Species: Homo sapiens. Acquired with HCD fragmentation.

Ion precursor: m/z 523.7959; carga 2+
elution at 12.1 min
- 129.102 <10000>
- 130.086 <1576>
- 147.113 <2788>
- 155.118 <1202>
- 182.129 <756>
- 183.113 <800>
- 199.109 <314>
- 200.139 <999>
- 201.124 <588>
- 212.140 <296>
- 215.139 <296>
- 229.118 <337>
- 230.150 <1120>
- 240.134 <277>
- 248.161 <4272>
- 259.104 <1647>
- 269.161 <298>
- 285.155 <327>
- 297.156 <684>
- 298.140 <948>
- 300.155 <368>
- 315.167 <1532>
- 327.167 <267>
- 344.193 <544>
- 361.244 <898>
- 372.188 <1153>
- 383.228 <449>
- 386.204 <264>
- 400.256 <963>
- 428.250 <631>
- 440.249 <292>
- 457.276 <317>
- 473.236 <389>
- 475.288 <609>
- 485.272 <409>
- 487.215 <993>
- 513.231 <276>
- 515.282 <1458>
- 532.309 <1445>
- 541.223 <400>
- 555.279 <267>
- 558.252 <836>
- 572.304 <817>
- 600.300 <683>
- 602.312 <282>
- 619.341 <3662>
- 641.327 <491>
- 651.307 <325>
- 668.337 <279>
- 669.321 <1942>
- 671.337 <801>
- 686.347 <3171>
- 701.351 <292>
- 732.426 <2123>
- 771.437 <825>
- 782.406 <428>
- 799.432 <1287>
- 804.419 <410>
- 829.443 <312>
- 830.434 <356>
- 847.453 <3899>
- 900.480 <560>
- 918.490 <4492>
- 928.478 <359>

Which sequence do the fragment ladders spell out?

Neutral precursor mass: 1045.577 Da, from m/z 523.7959 at charge 2+.

y series, C-terminal end first, starting from the mass of water plus a proton (19.018):
y1 147.113: +128.095 = K
y2 248.161: +101.048 = T
y3 361.244: +113.083 = L/I
y4 475.288: +114.044 = N
y5 532.309: +57.021 = G
y6 619.341: +87.032 = S
y7 732.426: +113.085 = L/I
y8 847.453: +115.027 = D
y9 918.490: +71.037 = A
Gap between the last y ion and the whole peptide (MH+): 128.09 = K

The b series is read from the N-terminus and starts from a proton (1.007):
b2 200.139: +199.132 = a gap consistent with A + K
b3 315.167: +115.028 = D
b4 428.250: +113.083 = L/I
b5 515.282: +87.032 = S
b6 572.304: +57.022 = G
b7 686.347: +114.043 = N
b8 799.432: +113.085 = L/I
b9 900.480: +101.048 = T
The last b ion falls 128.09 short of MH+ minus water, which corresponds to K

Matched to KADISGNITK, 1045.577 Da calc. Note that the steps do not separate L from I.

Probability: 99%
What each peak is: [(129.102, "y1-H2O"), (130.086, "y1-NH3"), (147.113, "y1"), (182.129, "b2-H2O"), (183.113, "b2-NH3"), (200.139, "b2"), (201.124, "IS internal"), (215.139, "IT internal"), (229.118, "DI internal"), (230.150, "y2-H2O"), (248.161, "y2"), (259.104, "SGN internal"), (285.155, "GNI internal"), (297.156, "b3-H2O"), (298.140, "b3-NH3"), (300.155, "ADI internal"), (315.167, "b3"), (361.244, "y3"), (372.188, "ISGN internal"), (386.204, "GNIT internal"), (400.256, "a4"), (428.250, "b4"), (457.276, "y4-H2O"), (475.288, "y4"), (515.282, "b5"), (532.309, "y5"), (555.279, "b6-NH3"), (572.304, "b6"), (602.312, "y6-NH3"), (619.341, "y6"), (668.337, "b7-H2O"), (669.321, "b7-NH3"), (686.347, "b7"), (732.426, "y7"), (771.437, "a8"), (782.406, "b8-NH3"), (799.432, "b8"), (829.443, "y8-H2O"), (830.434, "y8-NH3"), (847.453, "y8"), (900.480, "b9"), (918.490, "y9")]